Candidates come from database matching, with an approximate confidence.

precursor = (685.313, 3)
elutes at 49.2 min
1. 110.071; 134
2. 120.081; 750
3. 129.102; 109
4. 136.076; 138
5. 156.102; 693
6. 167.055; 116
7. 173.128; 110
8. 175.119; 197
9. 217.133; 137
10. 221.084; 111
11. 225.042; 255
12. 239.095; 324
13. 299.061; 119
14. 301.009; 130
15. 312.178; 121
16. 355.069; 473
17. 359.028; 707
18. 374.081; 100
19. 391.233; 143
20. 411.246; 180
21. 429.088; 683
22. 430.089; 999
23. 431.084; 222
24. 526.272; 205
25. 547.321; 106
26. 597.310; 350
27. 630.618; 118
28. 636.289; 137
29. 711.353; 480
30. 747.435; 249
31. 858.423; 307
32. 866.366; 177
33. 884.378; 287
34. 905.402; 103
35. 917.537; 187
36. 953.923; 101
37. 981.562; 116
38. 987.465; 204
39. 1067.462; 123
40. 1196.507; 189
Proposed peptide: FPGFDSESK[+72.0211]EFNADVHR, 0.85 or other, 0.15
Modifications: lactylation on K9 | Formula: C91H128N24O31 | Calculated mass: 2052.9177 Da | Explained intensity: 36% | Order not shown by the fragments: G3-K9
Assignments: imm(H) at 110.071, imm(F) at 120.081, y1 at 175.119, a2 at 217.133, y2 at 312.178, y3 at 411.246, y4 at 526.272, y5 at 597.310, y16(3+) at 636.289, y6 at 711.353, y7 at 858.423, y15(2+) at 905.402, y16(2+) at 953.923, y8 at 987.465, b9 at 1067.462, b10 at 1196.507

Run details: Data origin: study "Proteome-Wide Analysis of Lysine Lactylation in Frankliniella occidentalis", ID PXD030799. The sample derives from Frankliniella sp. BIOUG14947-G11. Cleaved with trypsin. MS instrument: Q Exactive HF | fragmentation: HCD.